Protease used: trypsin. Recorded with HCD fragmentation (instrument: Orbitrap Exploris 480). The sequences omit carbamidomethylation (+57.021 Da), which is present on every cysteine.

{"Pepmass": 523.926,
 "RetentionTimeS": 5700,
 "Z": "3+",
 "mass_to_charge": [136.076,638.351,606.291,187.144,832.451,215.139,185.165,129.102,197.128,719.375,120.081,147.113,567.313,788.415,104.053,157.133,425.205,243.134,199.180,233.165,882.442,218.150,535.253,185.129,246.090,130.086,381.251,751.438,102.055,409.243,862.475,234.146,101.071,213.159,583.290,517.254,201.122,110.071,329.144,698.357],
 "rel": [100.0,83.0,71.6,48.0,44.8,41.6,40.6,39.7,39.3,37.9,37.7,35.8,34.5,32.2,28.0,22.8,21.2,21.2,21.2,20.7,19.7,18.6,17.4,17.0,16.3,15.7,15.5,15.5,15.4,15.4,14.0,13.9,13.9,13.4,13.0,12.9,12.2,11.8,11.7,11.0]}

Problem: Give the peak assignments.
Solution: y_1 147.113, y_4 535.253, y_5 606.291, y_6 719.375, y_7 882.442, b_2 243.134, y_1-H2O 129.102, y_1-NH3 130.086, b_5-H2O 583.290, a_1 102.055, a_2 215.139, int AEQ 329.144, imm Q 101.071, imm M 104.053, imm Y 136.076

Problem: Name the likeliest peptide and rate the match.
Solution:
#1 EIMNLSYLAEQMK (0.99)